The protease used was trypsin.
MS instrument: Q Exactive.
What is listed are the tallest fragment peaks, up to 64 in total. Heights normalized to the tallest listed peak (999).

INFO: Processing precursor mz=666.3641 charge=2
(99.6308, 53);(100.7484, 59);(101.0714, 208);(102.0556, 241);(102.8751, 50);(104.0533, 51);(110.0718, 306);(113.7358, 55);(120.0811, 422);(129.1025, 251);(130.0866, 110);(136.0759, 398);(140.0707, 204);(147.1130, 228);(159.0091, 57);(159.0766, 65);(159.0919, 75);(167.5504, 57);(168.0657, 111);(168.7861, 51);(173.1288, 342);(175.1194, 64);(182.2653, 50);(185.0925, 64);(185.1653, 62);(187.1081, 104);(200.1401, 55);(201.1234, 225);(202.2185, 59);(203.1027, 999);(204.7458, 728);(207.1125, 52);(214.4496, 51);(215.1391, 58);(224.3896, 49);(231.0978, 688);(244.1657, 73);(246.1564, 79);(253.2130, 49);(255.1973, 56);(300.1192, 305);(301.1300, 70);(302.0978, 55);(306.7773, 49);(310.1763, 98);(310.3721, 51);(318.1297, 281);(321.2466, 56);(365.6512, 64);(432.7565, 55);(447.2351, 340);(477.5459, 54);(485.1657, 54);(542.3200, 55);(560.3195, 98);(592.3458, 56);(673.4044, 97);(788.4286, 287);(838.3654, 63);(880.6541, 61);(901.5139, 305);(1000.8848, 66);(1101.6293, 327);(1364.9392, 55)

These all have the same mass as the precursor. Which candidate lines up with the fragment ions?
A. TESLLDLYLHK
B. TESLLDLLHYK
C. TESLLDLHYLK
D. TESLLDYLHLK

Option B, TESLLDLLHYK. Matches among the b and y ions: 8 for A, 10 for B, 8 for C and 7 for D.

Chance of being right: 0.99
Assigned peaks: 147.1130 [y1], 310.1763 [y2], 447.2351 [y3], 560.3195 [y4], 673.4044 [y5], 788.4286 [y6], 901.5139 [y7], 1101.6293 [y9], 231.0978 [b2], 318.1297 [b3], 129.1025 [y1-H2O], 130.0866 [y1-NH3], 300.1192 [b3-H2O], 203.1027 [a2], 173.1288 [SL-CO internal], 201.1234 [SL internal], 301.1300 [HY internal], 102.0556 [immonium E], 110.0718 [immonium H], 136.0759 [immonium Y]